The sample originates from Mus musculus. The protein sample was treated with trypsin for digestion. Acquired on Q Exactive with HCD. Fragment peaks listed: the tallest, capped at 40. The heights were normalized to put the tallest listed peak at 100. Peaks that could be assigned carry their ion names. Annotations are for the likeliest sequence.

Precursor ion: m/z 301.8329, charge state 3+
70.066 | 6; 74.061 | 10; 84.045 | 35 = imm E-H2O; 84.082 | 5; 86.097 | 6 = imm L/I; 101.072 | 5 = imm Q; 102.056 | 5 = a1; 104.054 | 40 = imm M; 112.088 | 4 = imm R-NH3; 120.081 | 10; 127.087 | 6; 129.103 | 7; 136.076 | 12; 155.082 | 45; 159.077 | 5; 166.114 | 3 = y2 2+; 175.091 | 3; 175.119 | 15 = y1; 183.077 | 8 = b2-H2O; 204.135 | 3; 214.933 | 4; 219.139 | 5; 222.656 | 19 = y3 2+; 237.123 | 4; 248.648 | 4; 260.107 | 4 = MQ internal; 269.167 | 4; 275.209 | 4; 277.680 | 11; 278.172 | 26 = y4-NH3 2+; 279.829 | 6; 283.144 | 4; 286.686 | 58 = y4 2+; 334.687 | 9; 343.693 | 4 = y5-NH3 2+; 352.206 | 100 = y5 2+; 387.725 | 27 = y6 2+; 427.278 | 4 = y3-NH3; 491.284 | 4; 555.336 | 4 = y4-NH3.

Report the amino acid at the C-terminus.
Arginine, i.e. R.

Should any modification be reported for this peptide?
None to report.

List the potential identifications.
1) EAMQIRR (firm, 99%)

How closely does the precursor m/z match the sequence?
Error in ppm: +1.4 (calculated m/z 301.8325).

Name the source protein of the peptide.
Dehydrogenase/reductase SDR family member 4 (Dhrs4, Q99LB2), residues 236 to 242.

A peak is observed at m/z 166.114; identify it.
m/z 166.114 is labelled y2 2+, which refers to the last 2 residues (RR), charge 2+.